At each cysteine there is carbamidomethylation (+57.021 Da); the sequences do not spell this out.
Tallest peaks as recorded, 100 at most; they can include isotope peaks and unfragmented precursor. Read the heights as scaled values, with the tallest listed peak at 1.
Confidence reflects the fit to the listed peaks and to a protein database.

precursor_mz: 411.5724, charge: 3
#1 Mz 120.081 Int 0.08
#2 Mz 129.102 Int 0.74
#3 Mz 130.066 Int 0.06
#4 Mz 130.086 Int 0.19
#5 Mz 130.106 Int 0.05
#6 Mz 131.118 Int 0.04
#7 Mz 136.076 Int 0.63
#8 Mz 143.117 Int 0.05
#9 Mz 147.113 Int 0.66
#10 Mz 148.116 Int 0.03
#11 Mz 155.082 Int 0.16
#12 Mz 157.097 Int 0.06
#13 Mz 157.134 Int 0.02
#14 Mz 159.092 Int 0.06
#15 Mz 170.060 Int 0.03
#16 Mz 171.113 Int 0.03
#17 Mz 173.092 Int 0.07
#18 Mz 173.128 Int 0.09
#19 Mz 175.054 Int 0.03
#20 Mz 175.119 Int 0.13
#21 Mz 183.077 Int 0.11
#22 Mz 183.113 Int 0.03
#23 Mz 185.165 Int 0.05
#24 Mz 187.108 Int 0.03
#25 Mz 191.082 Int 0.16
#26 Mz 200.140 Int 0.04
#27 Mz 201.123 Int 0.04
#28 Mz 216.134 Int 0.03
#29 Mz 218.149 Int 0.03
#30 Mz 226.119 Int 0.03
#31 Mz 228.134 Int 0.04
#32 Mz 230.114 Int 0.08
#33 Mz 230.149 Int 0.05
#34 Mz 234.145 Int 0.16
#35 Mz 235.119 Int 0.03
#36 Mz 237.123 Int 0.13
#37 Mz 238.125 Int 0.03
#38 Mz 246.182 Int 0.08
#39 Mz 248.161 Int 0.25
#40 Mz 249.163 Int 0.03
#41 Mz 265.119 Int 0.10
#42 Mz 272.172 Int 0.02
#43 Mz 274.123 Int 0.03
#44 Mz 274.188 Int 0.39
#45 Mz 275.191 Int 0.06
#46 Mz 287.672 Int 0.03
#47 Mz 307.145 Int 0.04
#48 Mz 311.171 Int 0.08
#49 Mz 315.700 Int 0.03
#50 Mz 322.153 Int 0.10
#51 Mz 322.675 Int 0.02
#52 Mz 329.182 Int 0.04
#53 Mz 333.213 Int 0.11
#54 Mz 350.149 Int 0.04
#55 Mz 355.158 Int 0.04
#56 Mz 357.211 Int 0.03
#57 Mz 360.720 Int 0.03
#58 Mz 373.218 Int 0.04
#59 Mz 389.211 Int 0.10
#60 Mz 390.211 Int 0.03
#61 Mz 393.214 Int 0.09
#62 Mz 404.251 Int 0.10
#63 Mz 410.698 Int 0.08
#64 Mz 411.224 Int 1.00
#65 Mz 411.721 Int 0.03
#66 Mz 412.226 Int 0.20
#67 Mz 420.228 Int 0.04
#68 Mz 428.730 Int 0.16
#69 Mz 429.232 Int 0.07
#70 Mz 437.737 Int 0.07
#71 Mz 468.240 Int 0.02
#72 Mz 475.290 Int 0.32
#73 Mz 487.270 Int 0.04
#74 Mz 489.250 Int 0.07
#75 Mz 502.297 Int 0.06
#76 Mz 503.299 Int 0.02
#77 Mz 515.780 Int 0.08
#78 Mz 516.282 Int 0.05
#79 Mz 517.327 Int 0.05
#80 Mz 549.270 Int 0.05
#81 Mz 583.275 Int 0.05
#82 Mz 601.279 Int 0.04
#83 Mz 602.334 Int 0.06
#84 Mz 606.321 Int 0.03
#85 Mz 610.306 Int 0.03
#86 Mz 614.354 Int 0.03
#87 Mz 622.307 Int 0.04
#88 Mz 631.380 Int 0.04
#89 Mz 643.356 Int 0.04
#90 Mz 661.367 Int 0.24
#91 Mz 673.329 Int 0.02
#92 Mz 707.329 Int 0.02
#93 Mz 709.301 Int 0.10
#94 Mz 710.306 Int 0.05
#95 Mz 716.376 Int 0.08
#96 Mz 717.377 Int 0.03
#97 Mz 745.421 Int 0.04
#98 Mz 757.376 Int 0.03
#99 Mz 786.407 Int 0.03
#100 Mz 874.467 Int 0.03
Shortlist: {"KVM(ox)GGINLAVSK": "99%"}
Chemical formula: C53H97N15O16S; Precursor mass error: -0.4 ppm; Share of listed intensity explained: 25%; Bonds covered: 7 of 11; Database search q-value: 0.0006; Observed mass: 1231.695 Da; Stretches of unproven order: K1-G5
Peak assignments: 129.10 -> y1-H2O, 147.11 -> y1, 130.09 -> y1-NH3, 234.15 -> y2, 333.21 -> y3, 404.25 -> y4, 716.38 -> b7, 489.25 -> b5, 602.33 -> b6, 130.11 -> y1-H2O 13C, 631.38 -> y6, 148.12 -> y1 13C, 216.13 -> y2-H2O, 614.35 -> y6-NH3, 717.38 -> b7 13C

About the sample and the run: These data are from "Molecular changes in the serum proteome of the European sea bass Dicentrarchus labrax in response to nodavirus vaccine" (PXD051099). Sample source (organism): Dicentrarchus labrax. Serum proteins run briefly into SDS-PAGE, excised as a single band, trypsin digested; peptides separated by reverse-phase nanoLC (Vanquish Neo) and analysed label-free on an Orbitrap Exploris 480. Proteolysis: trypsin. Instrument | Orbitrap Exploris 480.